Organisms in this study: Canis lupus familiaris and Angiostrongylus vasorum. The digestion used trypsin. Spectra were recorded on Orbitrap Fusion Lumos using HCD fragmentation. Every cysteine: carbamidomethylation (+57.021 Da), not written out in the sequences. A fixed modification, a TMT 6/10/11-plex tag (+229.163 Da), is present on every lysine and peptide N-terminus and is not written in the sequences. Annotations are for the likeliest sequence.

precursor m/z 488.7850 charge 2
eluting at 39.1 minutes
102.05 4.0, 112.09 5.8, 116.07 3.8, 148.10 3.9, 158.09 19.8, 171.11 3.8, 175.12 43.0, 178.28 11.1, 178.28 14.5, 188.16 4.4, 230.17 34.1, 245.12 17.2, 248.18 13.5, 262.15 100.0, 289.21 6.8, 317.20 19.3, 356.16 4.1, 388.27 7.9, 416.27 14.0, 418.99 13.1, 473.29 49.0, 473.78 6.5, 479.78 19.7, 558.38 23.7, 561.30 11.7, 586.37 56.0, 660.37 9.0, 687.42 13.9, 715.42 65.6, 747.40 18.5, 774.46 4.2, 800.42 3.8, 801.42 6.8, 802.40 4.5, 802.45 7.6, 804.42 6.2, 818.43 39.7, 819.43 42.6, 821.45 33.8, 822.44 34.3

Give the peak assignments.
ion	m/z
y(1) +R	175.12
y(2) +S	262.15
y(5) +GLE	561.30
y(6) +V	660.37
b(1) +S	317.20
b(2) +V	416.27
b(3) +G	473.29
b(4) +L	586.37
b(5) +E	715.42
b(6) +S	802.45
y(1)-NH3	158.09
y(2)-NH3	245.12
a(1)	289.21
a(2)	388.27
a(4)	558.38
a(5)	687.42
a(6)	774.46
prec-H2O^2	479.78
int(GL)	171.11
imm. E	102.05
imm. R-NH3	112.09
whole tag	230.17

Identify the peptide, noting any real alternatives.
SVGLESR (confidence 98%)